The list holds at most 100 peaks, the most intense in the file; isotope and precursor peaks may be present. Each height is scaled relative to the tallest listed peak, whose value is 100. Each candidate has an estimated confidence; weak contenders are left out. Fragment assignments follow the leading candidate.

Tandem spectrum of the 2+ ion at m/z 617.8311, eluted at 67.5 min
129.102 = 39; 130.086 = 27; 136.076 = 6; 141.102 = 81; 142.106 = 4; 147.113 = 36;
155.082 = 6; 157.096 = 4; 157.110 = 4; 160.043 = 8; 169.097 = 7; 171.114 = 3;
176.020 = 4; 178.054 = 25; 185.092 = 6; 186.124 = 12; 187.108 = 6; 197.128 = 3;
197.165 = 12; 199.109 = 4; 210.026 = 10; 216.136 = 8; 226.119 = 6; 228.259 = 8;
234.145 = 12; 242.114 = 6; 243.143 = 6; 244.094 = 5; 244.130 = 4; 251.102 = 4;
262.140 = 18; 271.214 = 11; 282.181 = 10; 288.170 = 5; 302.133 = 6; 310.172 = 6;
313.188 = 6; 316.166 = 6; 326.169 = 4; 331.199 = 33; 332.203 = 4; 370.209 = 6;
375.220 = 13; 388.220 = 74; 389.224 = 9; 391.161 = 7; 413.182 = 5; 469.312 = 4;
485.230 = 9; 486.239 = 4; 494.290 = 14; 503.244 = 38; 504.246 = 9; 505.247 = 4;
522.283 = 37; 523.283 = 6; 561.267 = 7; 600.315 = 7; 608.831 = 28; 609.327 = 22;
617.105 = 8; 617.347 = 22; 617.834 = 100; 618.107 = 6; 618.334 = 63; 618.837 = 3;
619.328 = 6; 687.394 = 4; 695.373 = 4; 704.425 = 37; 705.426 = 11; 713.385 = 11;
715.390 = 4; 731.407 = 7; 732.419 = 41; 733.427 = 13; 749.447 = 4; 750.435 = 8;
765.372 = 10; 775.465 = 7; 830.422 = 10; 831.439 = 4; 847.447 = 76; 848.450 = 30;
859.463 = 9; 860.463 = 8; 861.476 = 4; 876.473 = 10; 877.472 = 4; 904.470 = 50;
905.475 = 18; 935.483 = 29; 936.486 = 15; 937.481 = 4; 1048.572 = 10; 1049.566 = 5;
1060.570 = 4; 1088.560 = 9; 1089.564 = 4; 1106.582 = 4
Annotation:
147.11: y1
234.15: y2
331.20: y3
388.22: y4
503.24: y5
713.39: y7
522.28: b4
310.17: b5++
732.42: b6
847.45: b7
904.47: b8
1088.56: b10
129.10: y1-H2O
130.09: y1-NH3
216.14: y2-H2O
313.19: y3-H2O
370.21: y4-H2O
695.37: y7-H2O
715.39: b6-NH3
830.42: b7-NH3
494.29: a4
704.43: a6
876.47: a8
608.83: parent-H2O++
617.83: parent++
155.08: int(GP)
157.10: int(PS-CO)
185.09: int(PS)
242.11: int(GPS)
326.17: int(PLN(+0.98))
332.20: y3 13C
389.22: y4 13C
504.25: y5 13C
505.25: y5 13C2
523.28: b4 13C
609.33: parent-H2O++ 13C
618.33: parent++ 13C
618.84: parent++ 13C2
705.43: a6 13C
733.43: b6 13C
848.45: b7 13C
877.47: a8 13C
905.48: b8 13C
1089.56: b10 13C
Call: RAFFPLN(+0.98)GPSK
Probability: 0.99
Modified residues: deamidation on N7; Chemical formula: C58H87N15O15; Bond coverage: 7 of 10; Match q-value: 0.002; Observed mass: 1233.648 Da

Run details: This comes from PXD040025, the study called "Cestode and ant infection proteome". The sample originates from Temnothorax nylanderi. Enzymatic digestion was performed using trypsin. Instrument used: Q Exactive HF. Fragmentation used: HCD.